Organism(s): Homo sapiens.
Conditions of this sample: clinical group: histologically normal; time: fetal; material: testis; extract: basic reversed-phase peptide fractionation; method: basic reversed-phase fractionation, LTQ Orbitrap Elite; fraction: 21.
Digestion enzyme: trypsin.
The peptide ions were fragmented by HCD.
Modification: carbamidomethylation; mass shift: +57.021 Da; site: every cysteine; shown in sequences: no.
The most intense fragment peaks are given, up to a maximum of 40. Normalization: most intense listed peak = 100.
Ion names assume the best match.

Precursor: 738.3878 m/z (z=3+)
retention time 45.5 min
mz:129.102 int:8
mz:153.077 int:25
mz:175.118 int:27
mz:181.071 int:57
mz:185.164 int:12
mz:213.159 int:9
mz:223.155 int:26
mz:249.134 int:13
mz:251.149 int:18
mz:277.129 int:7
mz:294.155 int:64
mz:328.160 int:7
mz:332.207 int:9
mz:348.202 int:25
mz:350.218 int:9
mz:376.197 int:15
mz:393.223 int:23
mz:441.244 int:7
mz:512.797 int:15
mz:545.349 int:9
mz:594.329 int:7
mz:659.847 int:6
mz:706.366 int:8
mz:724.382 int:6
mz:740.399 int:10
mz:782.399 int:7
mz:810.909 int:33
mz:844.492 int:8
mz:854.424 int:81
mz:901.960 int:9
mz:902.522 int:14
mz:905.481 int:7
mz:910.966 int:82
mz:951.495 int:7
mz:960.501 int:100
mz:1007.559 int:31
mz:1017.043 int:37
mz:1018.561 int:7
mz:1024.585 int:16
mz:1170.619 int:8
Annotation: a1 at 153.077, y1 at 175.118, b1 at 181.071, internal IV-28 at 185.164, internal IV at 213.159, b2 at 294.155, b3 at 393.223, y9(2+) at 512.797, y10(2+) at 594.329, y11(2+) at 659.847, y6-17 at 740.399, y14(2+) at 782.399, y15(2+) at 810.909, y16(2+) at 854.424, y17-18(2+) at 901.960, y17(2+) at 910.966, y18-18(2+) at 951.495, y18(2+) at 960.501, y9-17 at 1007.559, y19(2+) at 1017.043, y9 at 1024.585, y10-17 at 1170.619
Sequence: [+43.0058]-HIVLSGGSTMYPGLPSRLER
Certainty: very strong
Modifications: carbamylation on the N-terminus; Elemental formula: C96H157N29O29S; Calculated mass: 2212.1423 Da; Mass error: -0.3 ppm; Intensity explained: 77%; Cleavages seen: 10 of 19; From protein: Actin-related protein 2 (ACTR2, P61160); Protein positions: 300-319; Organism: Homo sapiens; Precursor neutral mass: 2212.142 Da